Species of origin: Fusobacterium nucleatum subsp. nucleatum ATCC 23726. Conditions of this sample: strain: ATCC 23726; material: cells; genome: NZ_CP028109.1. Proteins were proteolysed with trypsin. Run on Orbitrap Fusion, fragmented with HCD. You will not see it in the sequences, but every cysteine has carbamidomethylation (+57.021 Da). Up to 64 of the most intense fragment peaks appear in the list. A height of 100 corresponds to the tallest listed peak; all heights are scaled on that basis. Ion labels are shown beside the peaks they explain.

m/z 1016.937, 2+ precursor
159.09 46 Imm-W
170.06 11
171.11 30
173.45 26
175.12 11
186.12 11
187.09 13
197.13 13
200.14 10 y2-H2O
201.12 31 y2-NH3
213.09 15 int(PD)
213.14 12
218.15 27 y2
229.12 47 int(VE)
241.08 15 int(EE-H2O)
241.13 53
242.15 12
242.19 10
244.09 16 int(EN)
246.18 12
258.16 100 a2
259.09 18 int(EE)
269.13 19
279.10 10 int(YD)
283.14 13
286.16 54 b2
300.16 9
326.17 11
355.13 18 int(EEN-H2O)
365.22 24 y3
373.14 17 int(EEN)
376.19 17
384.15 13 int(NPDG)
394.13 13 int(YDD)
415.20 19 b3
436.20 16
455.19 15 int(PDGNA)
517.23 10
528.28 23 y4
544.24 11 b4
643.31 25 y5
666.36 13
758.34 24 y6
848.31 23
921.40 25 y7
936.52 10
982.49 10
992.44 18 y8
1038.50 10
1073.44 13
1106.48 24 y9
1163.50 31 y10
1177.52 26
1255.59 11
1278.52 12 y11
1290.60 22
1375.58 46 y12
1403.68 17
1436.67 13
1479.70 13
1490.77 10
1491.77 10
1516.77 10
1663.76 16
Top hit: WVEENPDGNAYDDYFAK
Match probability: 99%
Molecular formula: C92H121N21O32
Calculated mass: 2031.8487 Da
Explained intensity: 58%
Protein: DUF4241 domain-containing protein (HMPREF0397_0599, D5RBL4)
Order not shown by the fragments: W1-V2, A16-K17